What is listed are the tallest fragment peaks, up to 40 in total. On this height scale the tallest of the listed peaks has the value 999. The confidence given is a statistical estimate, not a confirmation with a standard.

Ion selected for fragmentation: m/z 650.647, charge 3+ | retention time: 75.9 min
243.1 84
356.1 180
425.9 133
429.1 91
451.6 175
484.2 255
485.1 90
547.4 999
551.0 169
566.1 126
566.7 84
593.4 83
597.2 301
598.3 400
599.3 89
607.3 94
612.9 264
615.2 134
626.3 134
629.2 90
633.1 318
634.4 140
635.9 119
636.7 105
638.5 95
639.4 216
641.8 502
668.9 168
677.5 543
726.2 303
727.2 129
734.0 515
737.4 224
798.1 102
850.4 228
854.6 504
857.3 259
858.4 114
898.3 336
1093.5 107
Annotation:
y2	243.1
y3	356.1
y4	484.2
y5	597.2
y6	726.2
y7	857.3
y7++	429.1
y9++	551.0
y10++	607.3
b4	737.4
b5	850.4
b7	1093.5
b7++	547.4
b8++	612.9
b9++	677.5
b10++	734.0
b11++	798.1
b12++	854.6
b13++	898.3
y10-H2O++	598.3
y4 M+1	485.1
y6 M+1	727.2
y7 M+1	858.4
Peptide: [TMTpro]-MEGDLNEMEIQLSH - confident
Formula: C75[13C]7H133N19[15N]2O29S2; Calculated monoisotopic mass: 1948.9195 Da; Explained intensity: 70%; Bond coverage: 9 of 13; Neutral mass: 1948.919 Da; Specificity: one end was not made by the enzyme

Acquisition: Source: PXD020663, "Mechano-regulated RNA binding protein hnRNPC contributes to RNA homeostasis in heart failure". The sample analysed here came from Homo sapiens. FASP tryptic digestion, TMTpro 16-plex or TMT 10-plex labelling, basic reversed-phase prefractionation into 10 concatenated fractions, nanoLC on C18 Orbitrap Fusion Lumos, data-dependent SPS-MS3 reporter quantitation. The digestion used trypsin. Measured on Orbitrap Fusion Lumos (CID). MS2 resolution: low (0.5 m/z tolerance).